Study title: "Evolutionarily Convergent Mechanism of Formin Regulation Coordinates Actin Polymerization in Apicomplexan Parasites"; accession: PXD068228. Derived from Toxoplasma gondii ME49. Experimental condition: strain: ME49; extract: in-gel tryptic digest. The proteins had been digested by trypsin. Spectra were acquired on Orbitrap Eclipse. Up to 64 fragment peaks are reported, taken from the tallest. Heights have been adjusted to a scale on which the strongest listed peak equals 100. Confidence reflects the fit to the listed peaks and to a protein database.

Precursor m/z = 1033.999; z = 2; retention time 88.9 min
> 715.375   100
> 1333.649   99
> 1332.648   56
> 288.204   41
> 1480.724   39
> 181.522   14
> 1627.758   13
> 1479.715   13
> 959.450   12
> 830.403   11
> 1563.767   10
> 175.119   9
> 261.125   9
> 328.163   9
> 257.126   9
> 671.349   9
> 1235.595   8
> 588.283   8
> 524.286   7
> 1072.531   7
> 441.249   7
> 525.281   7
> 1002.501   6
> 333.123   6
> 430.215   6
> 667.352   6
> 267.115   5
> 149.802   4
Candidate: AAGGALM(+15.99)FPYLEDPNTDIR
Confidence: confident
Modifications: oxidation on M7
Formula: C91H139N23O30S
Bond coverage: 12 of 18
Protein's organism: Toxoplasma gondii
Assignments:
175.119,y1
257.126,b4
261.125,int PY
288.204,y2
328.163,b5
441.249,b6
524.286,b7-CH4SO
588.283,b7
671.349,b8-CH4SO
715.375,y6
830.403,y7
959.450,y8
1072.531,y9
1235.595,y10
1332.648,y11
1479.715,y12